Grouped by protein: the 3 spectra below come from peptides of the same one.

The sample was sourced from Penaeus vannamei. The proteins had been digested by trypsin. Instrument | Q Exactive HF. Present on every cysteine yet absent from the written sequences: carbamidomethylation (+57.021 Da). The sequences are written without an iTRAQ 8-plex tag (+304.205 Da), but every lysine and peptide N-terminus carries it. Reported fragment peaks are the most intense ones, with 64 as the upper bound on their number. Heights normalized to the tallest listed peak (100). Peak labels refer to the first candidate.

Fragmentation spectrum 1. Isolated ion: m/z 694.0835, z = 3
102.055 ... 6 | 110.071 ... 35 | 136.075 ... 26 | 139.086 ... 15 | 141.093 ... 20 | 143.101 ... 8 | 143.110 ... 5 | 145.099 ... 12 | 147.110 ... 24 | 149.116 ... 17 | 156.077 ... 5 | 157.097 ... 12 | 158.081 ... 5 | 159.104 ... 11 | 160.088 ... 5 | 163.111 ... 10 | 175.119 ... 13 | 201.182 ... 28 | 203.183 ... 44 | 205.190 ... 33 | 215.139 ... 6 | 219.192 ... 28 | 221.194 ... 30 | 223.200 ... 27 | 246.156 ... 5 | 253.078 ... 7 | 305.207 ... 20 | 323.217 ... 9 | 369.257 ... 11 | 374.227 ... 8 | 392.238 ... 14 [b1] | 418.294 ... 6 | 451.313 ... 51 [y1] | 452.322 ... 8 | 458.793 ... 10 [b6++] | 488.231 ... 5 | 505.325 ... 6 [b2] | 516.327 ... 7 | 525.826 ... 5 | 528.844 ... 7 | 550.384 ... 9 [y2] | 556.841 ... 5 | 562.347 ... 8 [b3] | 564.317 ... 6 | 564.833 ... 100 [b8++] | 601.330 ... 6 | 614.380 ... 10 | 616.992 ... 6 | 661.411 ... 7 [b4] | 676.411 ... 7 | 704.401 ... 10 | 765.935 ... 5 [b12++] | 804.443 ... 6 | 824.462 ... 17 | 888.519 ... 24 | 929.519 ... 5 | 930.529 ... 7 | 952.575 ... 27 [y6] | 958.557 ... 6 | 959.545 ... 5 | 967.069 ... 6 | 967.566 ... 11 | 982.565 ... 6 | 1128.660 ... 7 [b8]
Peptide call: SIGVVRPDGITMVK 0.99

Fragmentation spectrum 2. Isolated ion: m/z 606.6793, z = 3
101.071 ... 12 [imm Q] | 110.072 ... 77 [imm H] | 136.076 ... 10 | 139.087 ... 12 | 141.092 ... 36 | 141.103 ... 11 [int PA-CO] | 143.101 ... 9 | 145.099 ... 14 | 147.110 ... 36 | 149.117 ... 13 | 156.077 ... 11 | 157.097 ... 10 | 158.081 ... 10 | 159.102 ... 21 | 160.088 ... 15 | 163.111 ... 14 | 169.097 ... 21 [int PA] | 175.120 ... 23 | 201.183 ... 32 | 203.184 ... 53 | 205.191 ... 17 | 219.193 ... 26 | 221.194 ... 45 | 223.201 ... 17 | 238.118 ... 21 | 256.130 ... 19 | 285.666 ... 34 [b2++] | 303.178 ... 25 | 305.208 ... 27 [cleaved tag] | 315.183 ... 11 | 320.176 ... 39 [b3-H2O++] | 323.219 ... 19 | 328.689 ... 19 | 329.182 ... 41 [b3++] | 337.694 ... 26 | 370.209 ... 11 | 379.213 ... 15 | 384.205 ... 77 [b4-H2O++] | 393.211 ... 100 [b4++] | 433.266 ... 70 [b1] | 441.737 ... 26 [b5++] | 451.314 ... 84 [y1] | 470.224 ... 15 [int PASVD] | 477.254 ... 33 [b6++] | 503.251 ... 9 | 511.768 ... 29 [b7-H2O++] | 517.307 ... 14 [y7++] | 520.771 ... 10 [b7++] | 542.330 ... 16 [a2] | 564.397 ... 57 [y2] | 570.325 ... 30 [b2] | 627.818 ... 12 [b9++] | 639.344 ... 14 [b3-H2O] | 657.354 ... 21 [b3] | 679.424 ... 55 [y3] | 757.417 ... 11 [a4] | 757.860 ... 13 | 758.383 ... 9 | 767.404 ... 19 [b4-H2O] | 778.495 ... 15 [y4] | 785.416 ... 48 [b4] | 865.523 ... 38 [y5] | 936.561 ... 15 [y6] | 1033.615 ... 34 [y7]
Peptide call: QHSQPASVDLK 0.99

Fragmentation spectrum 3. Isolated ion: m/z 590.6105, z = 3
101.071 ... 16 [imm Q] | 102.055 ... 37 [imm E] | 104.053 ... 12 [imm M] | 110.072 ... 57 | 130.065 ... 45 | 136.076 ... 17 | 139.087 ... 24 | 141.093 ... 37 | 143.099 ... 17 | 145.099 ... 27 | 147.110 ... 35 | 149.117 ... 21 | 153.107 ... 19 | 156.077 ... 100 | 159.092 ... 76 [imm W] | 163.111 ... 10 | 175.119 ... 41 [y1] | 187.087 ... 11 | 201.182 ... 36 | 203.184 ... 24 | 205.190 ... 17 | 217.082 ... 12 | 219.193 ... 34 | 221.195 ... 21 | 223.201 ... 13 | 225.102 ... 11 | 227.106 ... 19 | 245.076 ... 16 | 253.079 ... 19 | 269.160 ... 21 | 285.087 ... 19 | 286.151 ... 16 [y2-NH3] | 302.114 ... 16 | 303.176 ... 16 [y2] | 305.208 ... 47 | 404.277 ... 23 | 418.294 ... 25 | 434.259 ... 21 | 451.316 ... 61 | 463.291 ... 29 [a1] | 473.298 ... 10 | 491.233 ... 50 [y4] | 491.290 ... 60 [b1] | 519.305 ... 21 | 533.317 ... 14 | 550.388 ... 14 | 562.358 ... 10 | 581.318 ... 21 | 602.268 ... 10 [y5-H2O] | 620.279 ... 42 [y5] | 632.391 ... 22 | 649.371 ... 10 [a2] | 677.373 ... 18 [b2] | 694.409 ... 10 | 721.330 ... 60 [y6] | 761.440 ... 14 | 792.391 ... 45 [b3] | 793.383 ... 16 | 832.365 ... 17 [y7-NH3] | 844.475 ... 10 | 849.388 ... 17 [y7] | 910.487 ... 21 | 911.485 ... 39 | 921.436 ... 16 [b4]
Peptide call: WWDEQTEGMQR 0.99

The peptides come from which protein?
Alpha-mannosidase (C7M84_021358, A0A3R7QZR3).

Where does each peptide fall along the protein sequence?
WWDEQTEGMQR (131-141), SIGVVRPDGITMVK (643-656), QHSQPASVDLK (958-968).

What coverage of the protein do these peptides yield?
36/1045 residues (3%).